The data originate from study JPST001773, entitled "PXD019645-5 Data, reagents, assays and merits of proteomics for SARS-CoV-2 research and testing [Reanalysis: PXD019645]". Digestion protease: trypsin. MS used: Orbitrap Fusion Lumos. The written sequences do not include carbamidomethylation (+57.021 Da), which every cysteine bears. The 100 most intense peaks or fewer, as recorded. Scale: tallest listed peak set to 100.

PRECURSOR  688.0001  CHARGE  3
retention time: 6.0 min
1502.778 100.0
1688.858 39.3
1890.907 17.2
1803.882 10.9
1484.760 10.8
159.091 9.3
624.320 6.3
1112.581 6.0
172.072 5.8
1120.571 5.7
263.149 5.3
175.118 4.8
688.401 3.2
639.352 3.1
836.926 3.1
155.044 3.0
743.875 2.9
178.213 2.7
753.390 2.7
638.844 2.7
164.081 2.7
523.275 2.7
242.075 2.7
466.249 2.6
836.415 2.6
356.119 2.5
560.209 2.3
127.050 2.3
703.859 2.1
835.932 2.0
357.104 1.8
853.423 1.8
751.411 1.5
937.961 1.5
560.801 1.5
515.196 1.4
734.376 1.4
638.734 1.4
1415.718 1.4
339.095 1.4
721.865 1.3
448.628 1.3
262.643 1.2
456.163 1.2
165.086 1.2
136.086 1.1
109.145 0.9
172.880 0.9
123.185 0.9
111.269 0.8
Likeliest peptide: GNSDWPERPGLTQTGPGHR
Confidence: confident
Calculated mass: 2060.9776 Da
Matched intensity: 81%
Bonds covered: 11 of 18
Observed mass: 2060.978 Da
Ion assignments: 155.044 -> b2-NH3, 159.091 -> immonium W, 172.072 -> b2, 175.118 -> y1, 242.075 -> b3-NH3, 356.119 -> b4-H2O, 357.104 -> b4-NH3, 466.249 -> y4, 523.275 -> y5, 560.209 -> b5, 560.801 -> y11²⁺, 624.320 -> y6, 638.844 -> y12²⁺, 734.376 -> y7-H2O, 835.932 -> y15-H2O²⁺, 836.415 -> y15-NH3²⁺, 853.423 -> y8, 1120.571 -> y11, 1484.760 -> y14-H2O, 1502.778 -> y14, 1688.858 -> y15, 1803.882 -> y16, 1890.907 -> y17